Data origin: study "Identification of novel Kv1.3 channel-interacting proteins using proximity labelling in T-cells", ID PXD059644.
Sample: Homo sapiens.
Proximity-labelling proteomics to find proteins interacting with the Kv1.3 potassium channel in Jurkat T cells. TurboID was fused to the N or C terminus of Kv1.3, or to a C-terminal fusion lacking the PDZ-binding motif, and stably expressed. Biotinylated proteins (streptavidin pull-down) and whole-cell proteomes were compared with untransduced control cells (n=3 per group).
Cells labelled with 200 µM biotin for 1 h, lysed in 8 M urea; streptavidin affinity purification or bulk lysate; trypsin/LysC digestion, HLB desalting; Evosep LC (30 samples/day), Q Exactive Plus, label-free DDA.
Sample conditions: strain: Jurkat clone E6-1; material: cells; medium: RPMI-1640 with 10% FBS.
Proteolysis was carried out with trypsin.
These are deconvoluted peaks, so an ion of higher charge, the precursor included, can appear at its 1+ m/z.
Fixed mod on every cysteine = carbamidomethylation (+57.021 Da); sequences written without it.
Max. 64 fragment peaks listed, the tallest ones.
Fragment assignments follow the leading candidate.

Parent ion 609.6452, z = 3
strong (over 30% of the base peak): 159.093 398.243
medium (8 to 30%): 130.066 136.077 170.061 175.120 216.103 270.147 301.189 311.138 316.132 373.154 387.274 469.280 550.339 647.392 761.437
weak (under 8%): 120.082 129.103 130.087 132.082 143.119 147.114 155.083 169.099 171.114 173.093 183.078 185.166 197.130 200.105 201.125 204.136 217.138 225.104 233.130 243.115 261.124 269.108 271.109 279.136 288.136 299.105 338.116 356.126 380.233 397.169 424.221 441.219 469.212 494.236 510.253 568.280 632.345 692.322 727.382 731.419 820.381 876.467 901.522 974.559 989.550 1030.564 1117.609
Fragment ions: 175.120 y1 +R, 387.274 y3 +IV, 550.339 y4 +Y, 647.392 y5 +P, 761.437 y6 +N, 876.467 y7 +D, 989.550 y8 +L, 1117.609 y9 +Q, 183.078 b2-H2O, 311.138 b3-H2O, 424.221 b4-H2O, 692.322 b6-H2O, 820.381 b7-H2O, 173.093 a2, 397.169 int(MHQ), 494.236 int(HQLD), 510.253 int(QIMH), 136.077 immonium Y
Suggested sequence: EAQIMHQLDNPYIVR
Reliability: almost certain, 99%
Other candidates: nothing close
Calculated mass: 1825.9145 Da
Intensity explained: 24%
Bonds covered: 8 of 14
Species: Homo sapiens
Precursor neutral mass: 1825.914 Da